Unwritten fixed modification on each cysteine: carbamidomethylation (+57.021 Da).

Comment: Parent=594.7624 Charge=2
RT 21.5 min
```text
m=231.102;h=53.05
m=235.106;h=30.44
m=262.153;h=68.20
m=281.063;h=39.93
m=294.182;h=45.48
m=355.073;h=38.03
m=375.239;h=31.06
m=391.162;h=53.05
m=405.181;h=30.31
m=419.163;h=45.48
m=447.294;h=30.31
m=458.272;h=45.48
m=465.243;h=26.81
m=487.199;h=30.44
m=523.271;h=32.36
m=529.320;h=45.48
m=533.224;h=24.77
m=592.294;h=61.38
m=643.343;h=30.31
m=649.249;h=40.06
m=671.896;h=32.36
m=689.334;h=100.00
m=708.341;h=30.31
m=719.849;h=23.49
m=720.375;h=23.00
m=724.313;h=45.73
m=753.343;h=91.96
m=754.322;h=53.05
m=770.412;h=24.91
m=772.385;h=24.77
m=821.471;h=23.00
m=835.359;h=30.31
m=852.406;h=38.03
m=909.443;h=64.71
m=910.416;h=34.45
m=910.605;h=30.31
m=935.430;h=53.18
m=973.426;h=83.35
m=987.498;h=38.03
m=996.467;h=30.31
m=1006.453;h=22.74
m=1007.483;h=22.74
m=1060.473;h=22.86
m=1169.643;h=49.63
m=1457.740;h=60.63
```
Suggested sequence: QSGYCAM(ox)ISR
Estimated confidence: high
Alternatives: none found
Calculated mass: 1187.5063 Da
Precursor error: +3.3 ppm
Explained intensity: 24%
Cleavages seen: 5 of 9
Measured neutral mass: 1187.510 Da
Order not shown by the fragments: G3-Y4, C5-M7, S9-R10
Fragment matches: 262.15 = y2; 375.24 = y3; 419.16 = b4-NH3; 649.25 = b6-H2O; 753.34 = y6; 852.41 = y7-CH4SO; 973.43 = y8; 996.47 = y9-CH4SO; 1060.47 = y9

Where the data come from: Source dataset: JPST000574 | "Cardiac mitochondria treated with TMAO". Derived from Mus musculus. Sample conditions: run type: fraction series; material: cardiac mitochondria; extract: SDS-PAGE in-gel tryptic digest. Cleaved with trypsin. Spectra were acquired on TripleTOF 5600.